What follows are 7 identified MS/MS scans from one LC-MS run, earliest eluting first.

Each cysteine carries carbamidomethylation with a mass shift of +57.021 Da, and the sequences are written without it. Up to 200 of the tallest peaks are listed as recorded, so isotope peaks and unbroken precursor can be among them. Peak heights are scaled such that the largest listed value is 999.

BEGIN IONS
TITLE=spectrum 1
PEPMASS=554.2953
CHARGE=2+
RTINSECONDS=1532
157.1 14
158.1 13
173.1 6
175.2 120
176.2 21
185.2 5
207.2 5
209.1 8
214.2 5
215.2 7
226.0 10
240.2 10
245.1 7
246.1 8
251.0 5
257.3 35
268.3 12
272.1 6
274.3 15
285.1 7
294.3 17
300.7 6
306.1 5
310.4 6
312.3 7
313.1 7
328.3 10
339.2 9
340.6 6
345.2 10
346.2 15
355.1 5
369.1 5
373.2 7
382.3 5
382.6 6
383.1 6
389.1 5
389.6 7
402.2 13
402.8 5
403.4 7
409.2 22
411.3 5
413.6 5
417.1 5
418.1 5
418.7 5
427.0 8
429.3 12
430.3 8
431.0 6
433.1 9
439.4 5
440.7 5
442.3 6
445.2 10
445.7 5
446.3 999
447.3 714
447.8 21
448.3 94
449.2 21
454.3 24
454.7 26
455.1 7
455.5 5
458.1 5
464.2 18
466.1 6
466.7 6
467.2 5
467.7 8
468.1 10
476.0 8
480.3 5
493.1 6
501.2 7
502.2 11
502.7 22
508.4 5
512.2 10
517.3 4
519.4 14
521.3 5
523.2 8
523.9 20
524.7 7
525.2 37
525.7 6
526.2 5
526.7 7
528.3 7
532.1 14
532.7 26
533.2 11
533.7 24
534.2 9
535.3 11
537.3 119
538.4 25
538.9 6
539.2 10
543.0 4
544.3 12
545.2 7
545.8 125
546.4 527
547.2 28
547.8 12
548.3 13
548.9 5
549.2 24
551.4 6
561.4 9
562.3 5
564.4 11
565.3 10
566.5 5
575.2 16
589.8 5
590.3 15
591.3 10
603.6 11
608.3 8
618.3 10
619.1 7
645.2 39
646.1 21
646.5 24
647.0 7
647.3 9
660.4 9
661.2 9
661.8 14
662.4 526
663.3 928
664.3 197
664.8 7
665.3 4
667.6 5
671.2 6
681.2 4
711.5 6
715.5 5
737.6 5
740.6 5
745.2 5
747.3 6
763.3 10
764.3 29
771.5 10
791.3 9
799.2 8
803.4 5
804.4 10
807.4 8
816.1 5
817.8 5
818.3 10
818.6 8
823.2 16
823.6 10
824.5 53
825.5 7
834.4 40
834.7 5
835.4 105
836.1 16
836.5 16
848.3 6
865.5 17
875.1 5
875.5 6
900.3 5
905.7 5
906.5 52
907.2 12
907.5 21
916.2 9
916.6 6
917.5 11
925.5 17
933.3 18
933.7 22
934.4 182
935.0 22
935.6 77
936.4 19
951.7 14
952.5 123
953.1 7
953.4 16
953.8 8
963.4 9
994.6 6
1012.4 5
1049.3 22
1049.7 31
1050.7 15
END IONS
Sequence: RQYVDTAVR
Confidence: confident
Modified residues: none; Elemental formula: C47H78N16O15; Protein match: 40S ribosomal protein S3 (AB1Y20_010291, A0AB34K8H5); Organism: Prymnesium parvum; Precursor neutral mass: 1106.576 Da
Ion assignments:
- y1 +R, 175.2
- y4 +TAV, 446.3
- b3 +RQY, 448.3
- b5 +VD, 662.4
- b7 +TA, 834.4
- y8-17, 934.4
- b3 13C, 449.2

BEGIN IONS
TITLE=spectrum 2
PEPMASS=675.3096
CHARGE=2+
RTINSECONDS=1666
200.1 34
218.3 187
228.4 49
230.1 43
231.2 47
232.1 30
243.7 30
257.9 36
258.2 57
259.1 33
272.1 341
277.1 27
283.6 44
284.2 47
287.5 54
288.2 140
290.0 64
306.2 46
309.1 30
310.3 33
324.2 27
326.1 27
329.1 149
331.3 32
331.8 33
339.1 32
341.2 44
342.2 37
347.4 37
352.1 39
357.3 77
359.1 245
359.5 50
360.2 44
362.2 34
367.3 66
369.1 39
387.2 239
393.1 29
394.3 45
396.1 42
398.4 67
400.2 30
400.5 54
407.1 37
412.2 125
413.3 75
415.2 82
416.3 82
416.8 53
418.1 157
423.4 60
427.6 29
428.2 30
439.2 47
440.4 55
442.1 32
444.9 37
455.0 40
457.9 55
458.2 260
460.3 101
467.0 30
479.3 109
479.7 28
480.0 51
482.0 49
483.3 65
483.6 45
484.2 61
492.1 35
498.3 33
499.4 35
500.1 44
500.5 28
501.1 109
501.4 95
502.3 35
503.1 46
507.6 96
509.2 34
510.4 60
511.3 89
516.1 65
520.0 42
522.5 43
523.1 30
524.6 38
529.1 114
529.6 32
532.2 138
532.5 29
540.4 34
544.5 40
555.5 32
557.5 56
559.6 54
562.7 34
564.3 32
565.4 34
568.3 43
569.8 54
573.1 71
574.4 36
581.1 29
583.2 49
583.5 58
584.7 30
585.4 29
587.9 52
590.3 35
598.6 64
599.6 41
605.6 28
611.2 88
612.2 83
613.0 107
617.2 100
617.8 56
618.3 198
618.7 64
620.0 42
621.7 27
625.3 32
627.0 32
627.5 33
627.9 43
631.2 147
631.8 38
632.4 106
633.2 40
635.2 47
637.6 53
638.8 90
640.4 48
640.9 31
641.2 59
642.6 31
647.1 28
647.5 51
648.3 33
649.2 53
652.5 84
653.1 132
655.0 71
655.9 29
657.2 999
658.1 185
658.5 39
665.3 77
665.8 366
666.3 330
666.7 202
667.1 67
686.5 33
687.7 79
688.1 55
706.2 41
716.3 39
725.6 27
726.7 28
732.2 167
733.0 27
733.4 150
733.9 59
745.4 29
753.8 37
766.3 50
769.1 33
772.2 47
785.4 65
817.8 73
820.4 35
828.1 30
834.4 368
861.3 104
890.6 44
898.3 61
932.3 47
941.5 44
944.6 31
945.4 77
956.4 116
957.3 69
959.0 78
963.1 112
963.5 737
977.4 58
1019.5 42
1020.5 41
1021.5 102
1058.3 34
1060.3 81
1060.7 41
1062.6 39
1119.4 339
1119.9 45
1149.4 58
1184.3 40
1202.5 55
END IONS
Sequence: TEGVETDASSTPR
Confidence: confident
Modified residues: none; Elemental formula: C53H88N16O25; Protein match: Uncharacterized protein (AB1Y20_013937, A0AB34IFW1); Organism: Prymnesium parvum; Precursor neutral mass: 1348.605 Da
Ion assignments:
- y2 +PR, 272.1
- y4 +ST, 460.3
- y6 +AS, 618.3
- y8 +TD, 834.4
- y9 +E, 963.5
- y11 +GV, 1119.4
- b2 +TE, 231.2
- b3 +G, 288.2
- b4 +V, 387.2
- b6 +ET, 617.2
- b7 +D, 732.2
- b10 +ASS, 977.4
- b11-18, 1060.3
- a4, 359.1
- precursor-18^2, 666.3

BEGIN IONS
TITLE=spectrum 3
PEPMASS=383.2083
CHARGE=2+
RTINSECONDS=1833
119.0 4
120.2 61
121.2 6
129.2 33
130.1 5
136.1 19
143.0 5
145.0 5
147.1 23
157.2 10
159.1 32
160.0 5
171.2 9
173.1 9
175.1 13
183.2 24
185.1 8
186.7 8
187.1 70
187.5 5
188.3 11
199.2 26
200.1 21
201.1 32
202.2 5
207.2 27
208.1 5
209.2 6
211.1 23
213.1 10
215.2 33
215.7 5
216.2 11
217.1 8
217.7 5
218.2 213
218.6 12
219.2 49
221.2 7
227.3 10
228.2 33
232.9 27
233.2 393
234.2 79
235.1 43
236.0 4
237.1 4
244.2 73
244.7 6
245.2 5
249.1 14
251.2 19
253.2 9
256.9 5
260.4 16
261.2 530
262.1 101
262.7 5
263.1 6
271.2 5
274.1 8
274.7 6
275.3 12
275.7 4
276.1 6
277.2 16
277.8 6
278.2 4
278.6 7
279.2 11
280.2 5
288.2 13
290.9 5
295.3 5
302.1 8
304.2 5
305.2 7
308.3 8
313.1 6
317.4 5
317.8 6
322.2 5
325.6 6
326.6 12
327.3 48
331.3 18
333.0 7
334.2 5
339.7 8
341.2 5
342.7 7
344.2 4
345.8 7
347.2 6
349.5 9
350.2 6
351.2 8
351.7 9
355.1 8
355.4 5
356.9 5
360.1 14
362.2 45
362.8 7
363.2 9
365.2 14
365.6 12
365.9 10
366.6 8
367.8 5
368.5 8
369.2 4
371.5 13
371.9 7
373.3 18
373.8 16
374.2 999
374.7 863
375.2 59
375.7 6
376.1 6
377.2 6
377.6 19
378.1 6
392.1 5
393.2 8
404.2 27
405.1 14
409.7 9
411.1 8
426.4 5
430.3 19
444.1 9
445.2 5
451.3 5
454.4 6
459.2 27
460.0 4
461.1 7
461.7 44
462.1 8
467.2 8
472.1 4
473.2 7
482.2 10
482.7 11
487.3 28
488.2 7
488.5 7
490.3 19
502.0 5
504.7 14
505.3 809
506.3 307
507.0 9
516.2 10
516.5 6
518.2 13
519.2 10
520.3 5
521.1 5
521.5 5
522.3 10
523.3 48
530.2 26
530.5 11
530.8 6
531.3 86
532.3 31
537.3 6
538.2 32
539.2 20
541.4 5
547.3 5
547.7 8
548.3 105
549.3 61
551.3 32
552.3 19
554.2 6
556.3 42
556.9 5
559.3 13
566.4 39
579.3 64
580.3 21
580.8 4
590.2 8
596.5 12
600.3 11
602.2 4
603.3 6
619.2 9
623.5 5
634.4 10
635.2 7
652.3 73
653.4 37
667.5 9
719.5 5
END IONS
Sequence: LFTADAK
Confidence: probable
Modified residues: none; Elemental formula: C35H56N8O11; Protein match: SnoaL-like domain-containing protein (AB1Y20_021367, A0AB34JKE6); Organism: Prymnesium parvum; Precursor neutral mass: 764.402 Da
Ion assignments:
- y1 +K, 147.1
- y2 +A, 218.2
- y4 +AD, 404.2
- y5 +T, 505.3
- y6 +F, 652.3
- b2 +LF, 261.2
- b3 +T, 362.2
- b5 +AD, 548.3
- y2-17, 201.1
- y5-18, 487.3
- a2, 233.2
- precursor-18^2, 374.2
- imm F, 120.2
- y5-18 13C, 488.2
- y5 13C, 506.3
- y6 13C, 653.4

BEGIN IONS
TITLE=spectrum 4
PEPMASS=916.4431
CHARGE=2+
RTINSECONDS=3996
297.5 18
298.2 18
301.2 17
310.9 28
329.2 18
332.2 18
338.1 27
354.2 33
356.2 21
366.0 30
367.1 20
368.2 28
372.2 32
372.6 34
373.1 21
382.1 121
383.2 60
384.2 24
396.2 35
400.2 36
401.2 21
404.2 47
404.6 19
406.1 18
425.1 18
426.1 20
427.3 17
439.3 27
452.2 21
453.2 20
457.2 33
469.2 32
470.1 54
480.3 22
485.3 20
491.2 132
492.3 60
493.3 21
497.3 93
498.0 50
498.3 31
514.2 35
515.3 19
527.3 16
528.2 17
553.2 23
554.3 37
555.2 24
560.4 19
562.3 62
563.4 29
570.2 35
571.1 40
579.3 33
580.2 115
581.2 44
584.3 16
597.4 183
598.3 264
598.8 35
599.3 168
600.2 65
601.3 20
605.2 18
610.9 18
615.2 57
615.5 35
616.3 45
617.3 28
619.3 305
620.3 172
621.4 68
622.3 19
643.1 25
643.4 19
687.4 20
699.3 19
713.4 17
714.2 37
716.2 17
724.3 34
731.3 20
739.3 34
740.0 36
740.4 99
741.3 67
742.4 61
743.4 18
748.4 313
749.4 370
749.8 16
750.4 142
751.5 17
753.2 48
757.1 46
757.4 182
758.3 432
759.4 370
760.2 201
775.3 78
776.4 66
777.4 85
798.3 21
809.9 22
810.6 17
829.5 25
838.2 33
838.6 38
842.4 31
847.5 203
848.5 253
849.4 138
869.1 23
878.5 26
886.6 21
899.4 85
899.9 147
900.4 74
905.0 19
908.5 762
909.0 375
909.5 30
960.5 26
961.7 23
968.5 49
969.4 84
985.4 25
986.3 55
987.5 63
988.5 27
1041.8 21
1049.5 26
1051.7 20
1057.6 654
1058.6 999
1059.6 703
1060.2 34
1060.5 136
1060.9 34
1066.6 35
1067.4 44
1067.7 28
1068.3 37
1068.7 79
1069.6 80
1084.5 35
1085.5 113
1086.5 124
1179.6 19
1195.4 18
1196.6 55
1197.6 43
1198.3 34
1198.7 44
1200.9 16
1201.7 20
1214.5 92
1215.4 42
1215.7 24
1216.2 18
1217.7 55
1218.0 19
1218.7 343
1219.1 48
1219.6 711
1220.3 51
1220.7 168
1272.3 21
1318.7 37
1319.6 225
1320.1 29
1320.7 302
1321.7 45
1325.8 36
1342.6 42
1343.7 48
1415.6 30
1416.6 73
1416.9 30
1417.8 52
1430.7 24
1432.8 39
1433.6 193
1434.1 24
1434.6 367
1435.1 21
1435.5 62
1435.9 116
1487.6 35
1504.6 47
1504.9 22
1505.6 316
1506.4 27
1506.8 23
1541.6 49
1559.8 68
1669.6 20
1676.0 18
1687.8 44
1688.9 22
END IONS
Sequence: GTGLANTCPIVEGASEGAK
Confidence: confident
Modified residues: only the fixed ones; Elemental formula: C75H126N22O29S; Protein match: Uncharacterized protein (AB1Y20_017967, A0AB34JM48); Organism: Prymnesium parvum; Precursor neutral mass: 1830.872 Da
Ion assignments:
- y4, 404.2
- y5 +S, 491.2
- y6 +A, 562.3
- y7 +G, 619.3
- y8 +E, 748.4
- y9 +V, 847.5
- y10 +I, 960.5
- y11 +P, 1057.6
- y12 +C, 1217.7
- y13 +T, 1318.7
- y14 +N, 1432.8
- b5, 400.2
- b6 +N, 514.2
- b7 +T, 615.5
- b8 +C, 775.3
- b10 +PI, 985.4
- b11 +V, 1084.5
- b5-18, 382.1
- b6-17, 497.3
- b7-18, 597.4
- b7-17, 598.3
- b8-18, 757.4
- b8-17, 758.3
- b10-17, 968.5
- b11-18, 1066.6
- b12-17, 1196.6
- a5, 372.2
- y5 13C, 492.3
- y6 13C, 563.4
- b12-17 13C, 1197.6

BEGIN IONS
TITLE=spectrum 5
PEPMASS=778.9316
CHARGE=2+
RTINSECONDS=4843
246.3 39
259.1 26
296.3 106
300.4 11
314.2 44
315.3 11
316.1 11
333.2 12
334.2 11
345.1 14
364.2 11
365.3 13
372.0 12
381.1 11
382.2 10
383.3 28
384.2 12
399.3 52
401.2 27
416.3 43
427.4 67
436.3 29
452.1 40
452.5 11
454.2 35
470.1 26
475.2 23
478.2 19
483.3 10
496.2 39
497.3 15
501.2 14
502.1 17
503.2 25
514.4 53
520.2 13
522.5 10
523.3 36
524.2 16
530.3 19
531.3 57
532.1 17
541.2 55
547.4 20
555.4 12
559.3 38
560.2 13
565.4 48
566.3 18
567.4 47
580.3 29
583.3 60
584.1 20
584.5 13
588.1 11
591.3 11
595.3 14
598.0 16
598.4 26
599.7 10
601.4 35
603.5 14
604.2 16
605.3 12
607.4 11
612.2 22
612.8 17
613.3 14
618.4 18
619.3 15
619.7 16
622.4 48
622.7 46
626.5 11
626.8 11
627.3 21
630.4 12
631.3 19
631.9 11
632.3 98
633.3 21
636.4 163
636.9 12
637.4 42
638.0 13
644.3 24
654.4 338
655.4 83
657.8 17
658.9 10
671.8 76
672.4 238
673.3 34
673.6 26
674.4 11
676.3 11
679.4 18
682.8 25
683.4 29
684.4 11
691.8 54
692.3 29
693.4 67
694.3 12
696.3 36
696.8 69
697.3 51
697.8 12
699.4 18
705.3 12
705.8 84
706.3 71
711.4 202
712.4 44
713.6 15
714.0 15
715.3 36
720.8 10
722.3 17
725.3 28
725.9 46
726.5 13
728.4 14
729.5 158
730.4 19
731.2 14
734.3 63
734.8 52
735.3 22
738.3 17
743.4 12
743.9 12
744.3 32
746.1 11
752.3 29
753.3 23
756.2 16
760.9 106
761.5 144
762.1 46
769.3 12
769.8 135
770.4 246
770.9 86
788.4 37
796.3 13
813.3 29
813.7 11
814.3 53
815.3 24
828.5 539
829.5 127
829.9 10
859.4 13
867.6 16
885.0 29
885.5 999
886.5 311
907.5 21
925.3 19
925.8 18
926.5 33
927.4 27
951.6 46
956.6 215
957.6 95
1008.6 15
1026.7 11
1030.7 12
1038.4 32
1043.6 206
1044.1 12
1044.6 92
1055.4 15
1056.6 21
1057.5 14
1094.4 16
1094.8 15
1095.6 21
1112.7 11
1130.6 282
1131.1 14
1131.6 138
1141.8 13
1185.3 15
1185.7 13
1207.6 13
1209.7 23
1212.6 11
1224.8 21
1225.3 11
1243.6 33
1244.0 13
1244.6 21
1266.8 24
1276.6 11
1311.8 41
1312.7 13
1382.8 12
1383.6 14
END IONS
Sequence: LTVLSSAGPVTDAVAR
Confidence: confident
Modified residues: none; Elemental formula: C67H117N19O23; Protein match: RRM domain-containing protein (AB1Y20_016262, A0AB34IC98); Organism: Prymnesium parvum; Precursor neutral mass: 1555.849 Da
Ion assignments:
- y2 +AR, 246.3
- y4 +AV, 416.3
- y5 +D, 531.3
- y6 +T, 632.3
- y8 +PV, 828.5
- y9 +G, 885.5
- y10 +A, 956.6
- y11 +S, 1043.6
- y12 +S, 1130.6
- b3 +LTV, 314.2
- b4 +L, 427.4
- b5 +S, 514.4
- b6 +S, 601.4
- b7 +A, 672.4
- b8 +G, 729.5
- b14, 1311.8
- b3-18, 296.3
- b6-18, 583.3
- b7-18, 654.4
- b8-18, 711.4
- b10-18, 907.5
- precursor-18^2, 769.8
- y5 13C, 532.1
- b6-18 13C, 584.1
- y6 13C, 633.3
- b7-18 13C, 655.4
- b7 13C, 673.3
- b8-18 13C, 712.4
- b8 13C, 730.4
- y8 13C, 829.5
- y9 13C, 886.5
- y10 13C, 957.6
- b14 13C, 1312.7

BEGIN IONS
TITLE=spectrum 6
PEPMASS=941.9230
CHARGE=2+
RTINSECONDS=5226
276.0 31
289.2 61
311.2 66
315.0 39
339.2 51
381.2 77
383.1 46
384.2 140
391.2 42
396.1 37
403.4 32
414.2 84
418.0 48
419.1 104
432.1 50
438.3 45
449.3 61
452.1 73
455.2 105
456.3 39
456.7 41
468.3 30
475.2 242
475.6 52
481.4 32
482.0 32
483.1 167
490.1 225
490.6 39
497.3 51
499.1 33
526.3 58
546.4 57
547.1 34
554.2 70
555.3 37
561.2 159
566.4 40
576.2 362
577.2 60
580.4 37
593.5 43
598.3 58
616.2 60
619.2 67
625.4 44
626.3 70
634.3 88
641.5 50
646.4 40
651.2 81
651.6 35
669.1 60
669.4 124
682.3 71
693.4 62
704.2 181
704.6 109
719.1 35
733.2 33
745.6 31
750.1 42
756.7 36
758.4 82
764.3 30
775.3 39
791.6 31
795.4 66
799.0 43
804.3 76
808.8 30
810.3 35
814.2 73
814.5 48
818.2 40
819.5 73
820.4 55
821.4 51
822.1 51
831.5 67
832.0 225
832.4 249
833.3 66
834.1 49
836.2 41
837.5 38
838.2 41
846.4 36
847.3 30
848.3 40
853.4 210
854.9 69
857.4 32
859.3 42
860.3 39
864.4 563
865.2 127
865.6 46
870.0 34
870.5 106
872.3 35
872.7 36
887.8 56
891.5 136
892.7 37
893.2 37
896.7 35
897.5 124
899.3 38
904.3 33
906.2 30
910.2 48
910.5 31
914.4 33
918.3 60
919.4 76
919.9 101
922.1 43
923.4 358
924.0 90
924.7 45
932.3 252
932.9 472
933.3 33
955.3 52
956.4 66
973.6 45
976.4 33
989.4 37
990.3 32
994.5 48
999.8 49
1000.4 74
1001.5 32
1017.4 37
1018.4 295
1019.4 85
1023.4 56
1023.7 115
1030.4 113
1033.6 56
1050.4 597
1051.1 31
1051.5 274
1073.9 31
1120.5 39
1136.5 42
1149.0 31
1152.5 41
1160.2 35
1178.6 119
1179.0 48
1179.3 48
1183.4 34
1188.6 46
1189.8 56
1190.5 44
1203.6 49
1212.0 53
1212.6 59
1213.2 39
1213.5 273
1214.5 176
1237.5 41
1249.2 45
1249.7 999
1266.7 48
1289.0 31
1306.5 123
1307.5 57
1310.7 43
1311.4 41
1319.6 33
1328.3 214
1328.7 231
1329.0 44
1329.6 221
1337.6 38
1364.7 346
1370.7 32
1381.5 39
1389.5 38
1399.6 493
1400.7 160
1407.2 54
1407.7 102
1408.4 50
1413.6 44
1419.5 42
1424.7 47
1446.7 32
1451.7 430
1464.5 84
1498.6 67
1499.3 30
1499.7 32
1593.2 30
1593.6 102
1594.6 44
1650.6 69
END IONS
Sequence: SSASVSDPEGLCFEEIR
Confidence: confident
Modified residues: only the fixed ones; Elemental formula: C78H123N21O31S; Protein match: Cilia- and flagella-associated protein 43 (AB1Y20_023015, A0AB34JDP8); Organism: Prymnesium parvum; Precursor neutral mass: 1881.831 Da
Ion assignments:
- y4, 546.4
- y5 +F, 693.4
- y6 +C, 853.4
- y8 +GL, 1023.7
- y10 +PE, 1249.7
- y11 +D, 1364.7
- y12 +S, 1451.7
- b7, 634.3
- b11, 1030.4
- b12 +C, 1190.5
- b13 +F, 1337.6
- b5-18, 414.2
- b13-18, 1319.6
- a9, 832.4
- precursor-18^2, 932.9

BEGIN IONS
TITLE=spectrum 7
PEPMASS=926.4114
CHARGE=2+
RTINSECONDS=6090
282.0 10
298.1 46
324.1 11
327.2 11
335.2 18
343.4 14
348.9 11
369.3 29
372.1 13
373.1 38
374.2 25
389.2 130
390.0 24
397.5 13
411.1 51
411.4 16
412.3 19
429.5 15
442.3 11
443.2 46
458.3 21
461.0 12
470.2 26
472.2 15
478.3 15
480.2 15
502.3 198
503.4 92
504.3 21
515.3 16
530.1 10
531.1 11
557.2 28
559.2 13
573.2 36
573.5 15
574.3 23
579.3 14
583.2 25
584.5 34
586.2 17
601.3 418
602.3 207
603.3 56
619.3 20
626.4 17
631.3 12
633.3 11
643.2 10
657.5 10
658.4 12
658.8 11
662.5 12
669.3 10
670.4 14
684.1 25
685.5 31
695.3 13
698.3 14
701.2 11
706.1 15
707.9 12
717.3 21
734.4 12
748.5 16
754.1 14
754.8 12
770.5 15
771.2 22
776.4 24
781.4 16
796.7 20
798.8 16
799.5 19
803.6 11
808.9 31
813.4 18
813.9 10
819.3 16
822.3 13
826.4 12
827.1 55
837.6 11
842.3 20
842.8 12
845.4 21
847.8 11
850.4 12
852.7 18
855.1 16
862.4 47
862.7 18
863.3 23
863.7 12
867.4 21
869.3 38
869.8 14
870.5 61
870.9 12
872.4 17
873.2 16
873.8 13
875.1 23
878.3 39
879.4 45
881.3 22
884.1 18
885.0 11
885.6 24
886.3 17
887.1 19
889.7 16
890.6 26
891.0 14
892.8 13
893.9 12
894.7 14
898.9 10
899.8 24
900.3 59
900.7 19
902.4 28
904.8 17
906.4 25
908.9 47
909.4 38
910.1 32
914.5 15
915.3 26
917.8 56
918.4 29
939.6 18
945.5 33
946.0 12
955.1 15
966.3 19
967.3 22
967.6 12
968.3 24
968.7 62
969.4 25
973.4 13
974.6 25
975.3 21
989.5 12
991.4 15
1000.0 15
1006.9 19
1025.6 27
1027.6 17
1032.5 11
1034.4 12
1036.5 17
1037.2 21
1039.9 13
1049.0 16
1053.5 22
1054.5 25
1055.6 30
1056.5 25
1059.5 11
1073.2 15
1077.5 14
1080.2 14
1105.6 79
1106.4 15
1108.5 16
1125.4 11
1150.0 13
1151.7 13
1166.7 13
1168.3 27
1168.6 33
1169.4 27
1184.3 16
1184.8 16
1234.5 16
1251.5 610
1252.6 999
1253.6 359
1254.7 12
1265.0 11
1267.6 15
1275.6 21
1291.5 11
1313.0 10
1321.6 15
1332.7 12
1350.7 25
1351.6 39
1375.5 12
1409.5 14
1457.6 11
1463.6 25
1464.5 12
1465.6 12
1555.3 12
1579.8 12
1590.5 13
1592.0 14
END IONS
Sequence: DLCLVPEFGQCDGVDK
Confidence: probable
Modified residues: only the fixed ones; Elemental formula: C78H122N20O28S2; Protein match: CBM1 domain-containing protein (AB1Y20_011155, A0AB34IL09); Organism: Prymnesium parvum; Precursor neutral mass: 1850.808 Da
Ion assignments:
- y8, 878.3
- y11 +PEF, 1251.5
- y12 +V, 1350.7
- b3 +DLC, 389.2
- b4 +L, 502.3
- b5 +V, 601.3
- b8 +PEF, 974.6
- b5-18, 583.2
- b3 13C, 390.0
- b5 13C, 602.3

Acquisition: Source species: Prymnesium parvum. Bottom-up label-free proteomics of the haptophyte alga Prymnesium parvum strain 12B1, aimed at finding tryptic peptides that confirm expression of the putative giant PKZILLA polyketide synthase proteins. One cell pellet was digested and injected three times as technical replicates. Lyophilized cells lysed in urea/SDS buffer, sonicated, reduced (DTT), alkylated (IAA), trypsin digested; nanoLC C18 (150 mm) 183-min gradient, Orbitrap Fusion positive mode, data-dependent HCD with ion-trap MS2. Sample conditions: strain: 12B1; material: lyophilized cell pellet; extract: tryptic peptides (urea/SDS lysate). Cleavage enzyme: trypsin. The instrument was Orbitrap Fusion, and the fragmentation method was CID. The fragment scans are low resolution (about ±0.5 m/z).